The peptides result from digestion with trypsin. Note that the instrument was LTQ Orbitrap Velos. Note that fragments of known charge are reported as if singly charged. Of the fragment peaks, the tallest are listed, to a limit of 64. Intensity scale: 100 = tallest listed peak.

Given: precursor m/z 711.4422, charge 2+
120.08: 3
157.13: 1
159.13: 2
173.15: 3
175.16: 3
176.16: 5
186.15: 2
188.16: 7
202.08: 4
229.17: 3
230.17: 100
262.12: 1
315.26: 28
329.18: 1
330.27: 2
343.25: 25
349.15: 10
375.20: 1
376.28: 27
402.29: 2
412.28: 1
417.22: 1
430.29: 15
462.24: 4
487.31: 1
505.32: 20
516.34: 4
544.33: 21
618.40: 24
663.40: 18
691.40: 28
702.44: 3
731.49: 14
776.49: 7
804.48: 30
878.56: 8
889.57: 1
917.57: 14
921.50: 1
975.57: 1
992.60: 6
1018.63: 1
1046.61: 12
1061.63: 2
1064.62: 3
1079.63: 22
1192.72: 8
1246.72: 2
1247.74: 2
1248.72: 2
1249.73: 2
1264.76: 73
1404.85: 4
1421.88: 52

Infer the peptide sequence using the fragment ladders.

For the precursor at m/z 711.4422 in charge state 2+, the neutral mass is 1420.870 Da.

Series: y; read from: C-terminus; start: water plus a proton (19.018):
y1 376.28: +357.26 = K(+229.16)
y2 505.32: +129.04 = E
y3 618.40: +113.08 = L/I
y4 731.49: +113.09 = L/I
y5 878.56: +147.07 = F
y6 992.60: +114.04 = N
y7 1079.63: +87.03 = S
The whole peptide (MH+) lies 342.25 above the last y ion, matching L/I with the terminal +229.16

The b ladder begins at 1.007 (a proton) and is read from the N-terminus:
b1 343.25: +342.24 = L/I with the terminal +229.16
b2 430.29: +87.04 = S
b3 544.33: +114.04 = N
b4 691.40: +147.07 = F
b5 804.48: +113.08 = L/I
b6 917.57: +113.09 = L/I
b7 1046.61: +129.04 = E
Going from the last b ion to the whole peptide (MH+ minus water): 357.26 = K(+229.16)

The peptide that matches is [TMT6plex]-ISNFLLEK[TMT6plex], with a calculated mass of 1420.870 Da. The steps do not tell L from I, so the letters chosen there are not shown by the ladders.

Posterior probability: 0.99
What each peak is:
mz,ion
120.08,immonium F
202.08,int. SN
230.17,intact tag
262.12,int. NF
315.26,a1+
343.25,b1+
349.15,int. SNF
375.20,int. NFL
376.28,y1+
402.29,a2+
412.28,b2-H2O+
430.29,b2+
462.24,int. SNFL
487.31,y2-H2O+
505.32,y2+
516.34,a3+
544.33,b3+
618.40,y3+
663.40,a4+
691.40,b4+
702.44,p-H2O++
731.49,y4+
776.49,a5+
804.48,b5+
878.56,y5+
889.57,a6+
917.57,b6+
975.57,y6-NH3+
992.60,y6+
1046.61,b7+
1061.63,y7-H2O+
1079.63,y7+
1421.88,p+